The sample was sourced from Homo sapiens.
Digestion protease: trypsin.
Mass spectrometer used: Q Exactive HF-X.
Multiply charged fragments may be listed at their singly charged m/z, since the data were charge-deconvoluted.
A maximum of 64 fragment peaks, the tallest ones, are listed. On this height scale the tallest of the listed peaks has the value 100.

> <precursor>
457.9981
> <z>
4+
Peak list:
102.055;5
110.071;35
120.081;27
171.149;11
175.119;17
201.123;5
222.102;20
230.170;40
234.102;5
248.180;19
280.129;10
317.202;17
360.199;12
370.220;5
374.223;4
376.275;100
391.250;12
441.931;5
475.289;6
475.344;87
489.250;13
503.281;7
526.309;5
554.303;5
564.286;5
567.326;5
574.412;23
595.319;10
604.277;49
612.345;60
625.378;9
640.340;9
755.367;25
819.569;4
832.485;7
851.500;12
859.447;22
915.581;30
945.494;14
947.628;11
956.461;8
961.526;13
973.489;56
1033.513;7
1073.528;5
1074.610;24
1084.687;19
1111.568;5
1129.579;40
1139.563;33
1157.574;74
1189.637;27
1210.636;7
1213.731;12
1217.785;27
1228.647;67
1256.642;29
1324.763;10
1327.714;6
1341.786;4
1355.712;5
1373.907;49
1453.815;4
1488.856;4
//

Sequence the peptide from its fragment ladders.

The uncharged mass of the precursor at m/z 457.9981 (4+) is 1827.963 Da.

The y-ion series, read from the C-terminus, with a start of 19.018 (water plus a proton):
y1 175.119: +156.101 = R
y3 360.199: +185.080 = a gap (could be A + N, or G + Q, in either order)
y5 832.485: +472.286 = a gap (could be D + K(+229.16), in either order)
y6 961.526: +129.041 = E
y7 1074.610: +113.084 = L/I
y8 1189.637: +115.027 = D
MH+ - last y ion: 639.33 = a gap, not read here

Reading from the N-terminal end, the b series starts at a proton (1.007):
b1 317.202: +316.195 = S with the terminal +229.16
b2 503.281: +186.079 = W
b3 640.340: +137.059 = H
b4 755.367: +115.027 = D

That gives (+229.16)-SWHDLE{472.286}{185.080}R; these steps do not settle the rest. L is written for L/I.

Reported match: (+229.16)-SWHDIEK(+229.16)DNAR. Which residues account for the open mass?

- K(+229.16)D: calculated 472.285, observed 472.286
- NA: calculated 185.080, observed 185.080
Its calculated mass is 1827.963 Da, and the precursor gives 1827.963.

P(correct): 0.99
Ion assignments:
102.055 imm. E
110.071 imm. H
175.119 y1
230.170 tag ion
317.202 b1
360.199 y3
475.289 a2
503.281 b2
595.319 y8++
612.345 a3
640.340 b3
755.367 b4
832.485 y5
961.526 y6
1074.610 y7
1189.637 y8